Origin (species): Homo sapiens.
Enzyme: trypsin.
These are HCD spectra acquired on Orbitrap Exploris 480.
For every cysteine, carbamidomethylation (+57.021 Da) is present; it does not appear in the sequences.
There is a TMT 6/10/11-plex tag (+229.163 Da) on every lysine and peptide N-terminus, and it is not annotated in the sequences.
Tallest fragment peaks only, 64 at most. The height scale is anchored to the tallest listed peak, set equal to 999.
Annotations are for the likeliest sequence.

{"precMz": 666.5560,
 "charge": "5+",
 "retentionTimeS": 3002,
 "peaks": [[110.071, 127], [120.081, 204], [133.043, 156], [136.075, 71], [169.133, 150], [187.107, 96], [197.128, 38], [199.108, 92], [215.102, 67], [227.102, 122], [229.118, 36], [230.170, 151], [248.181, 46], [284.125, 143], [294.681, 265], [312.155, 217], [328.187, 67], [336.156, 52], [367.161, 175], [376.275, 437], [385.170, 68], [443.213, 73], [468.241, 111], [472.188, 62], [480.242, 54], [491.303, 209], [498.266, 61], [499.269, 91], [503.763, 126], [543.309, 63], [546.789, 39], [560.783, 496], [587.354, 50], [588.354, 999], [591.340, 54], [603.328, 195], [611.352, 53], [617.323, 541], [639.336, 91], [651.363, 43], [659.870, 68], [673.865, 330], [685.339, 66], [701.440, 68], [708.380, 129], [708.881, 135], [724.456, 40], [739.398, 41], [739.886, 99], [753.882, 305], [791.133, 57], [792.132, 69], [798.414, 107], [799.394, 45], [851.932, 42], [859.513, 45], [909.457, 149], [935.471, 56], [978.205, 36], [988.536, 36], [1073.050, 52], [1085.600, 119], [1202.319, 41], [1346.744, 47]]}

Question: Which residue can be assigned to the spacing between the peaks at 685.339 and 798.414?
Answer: Difference 113.075, in line with leucine or isoleucine (L/I) (residue mass 113.084).

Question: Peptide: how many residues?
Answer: A total of 27 residues.

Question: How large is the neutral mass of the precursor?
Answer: 3327.744 Da, which is the difference m/z − 1.00728 multiplied by 5.

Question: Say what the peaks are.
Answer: y1 +K at 376.275; y2 +D at 491.303; y3 +P at 588.354; y3++ at 294.681; y4 +L at 701.440; y6 +GT at 859.513; y7 +E at 988.536; y8 +P at 1085.600; y8++ at 543.309; b3 +GPD at 499.269; b5 +GE at 685.339; b6 +L at 798.414; b7 +H at 935.471; b7++ at 468.241; b8++ +A at 503.763; b9++ +N at 560.783; b10++ +L at 617.323; b11 +L at 1346.744; b11++ at 673.865; b12++ +C at 753.882; b14++ +PV at 851.932; b15++ +D at 909.457; b18++ +VLD at 1073.050; int. PV-CO at 169.133; int. VD-CO at 187.107; int. PV at 197.128; int. PE-CO at 199.108; int. VD at 215.102; int. PE at 227.102; int. LD at 229.118; int. PEG at 284.125; int. PVD at 312.155; int. DVL at 328.187; int. PEGT at 385.170; int. DVLD at 443.213; int. CPVD at 472.188; int. PVDVLD at 639.336; immonium H at 110.071; immonium C(cam) at 133.043; whole tag at 230.170

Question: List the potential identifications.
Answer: GPDGELHANLLCPVDVLDVPEGTLPDK - high, 99%

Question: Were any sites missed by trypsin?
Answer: None.

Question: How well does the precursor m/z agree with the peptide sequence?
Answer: +0.3 ppm, based on a calculated m/z of 666.5558.

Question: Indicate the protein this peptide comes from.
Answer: Iduronate 2-sulfatase (IDS, P22304), residues 173 to 199.